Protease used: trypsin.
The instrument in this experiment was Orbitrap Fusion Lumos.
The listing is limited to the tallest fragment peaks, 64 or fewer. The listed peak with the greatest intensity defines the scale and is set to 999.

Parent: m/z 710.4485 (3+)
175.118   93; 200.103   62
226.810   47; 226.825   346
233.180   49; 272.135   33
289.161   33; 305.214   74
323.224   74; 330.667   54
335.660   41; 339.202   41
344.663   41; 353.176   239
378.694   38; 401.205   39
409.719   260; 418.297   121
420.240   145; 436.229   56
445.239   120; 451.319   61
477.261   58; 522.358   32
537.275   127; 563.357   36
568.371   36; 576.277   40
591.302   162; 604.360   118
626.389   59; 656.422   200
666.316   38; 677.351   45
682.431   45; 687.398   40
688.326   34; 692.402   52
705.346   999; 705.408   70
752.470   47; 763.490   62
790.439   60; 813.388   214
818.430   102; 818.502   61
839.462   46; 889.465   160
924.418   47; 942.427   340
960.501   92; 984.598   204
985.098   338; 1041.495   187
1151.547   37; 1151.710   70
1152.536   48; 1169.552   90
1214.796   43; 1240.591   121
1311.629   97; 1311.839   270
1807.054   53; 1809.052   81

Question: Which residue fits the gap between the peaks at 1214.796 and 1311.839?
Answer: It works out to 97.043, which fits proline (P) (residue mass 97.053).

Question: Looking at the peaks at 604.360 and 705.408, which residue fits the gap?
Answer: Gap 101.048: threonine (T), residue mass 101.048.

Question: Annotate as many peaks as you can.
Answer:
1311.84  y9
656.42  y9^2+
418.30  b1
604.36  b3
175.12  y1
305.21  whole tag
705.41  b4
763.49  y11^2+
752.47  b9^2+
1214.80  y8
687.40  b4-H2O

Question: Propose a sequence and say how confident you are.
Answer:
1. (tmtpro)-LADTLPGVK(tmtpro)PQLIR - 99%

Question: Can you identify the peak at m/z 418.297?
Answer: The ion at m/z 418.297 is b1, corresponding to the first residue (L), charge 1+.

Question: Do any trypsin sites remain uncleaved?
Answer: Zero.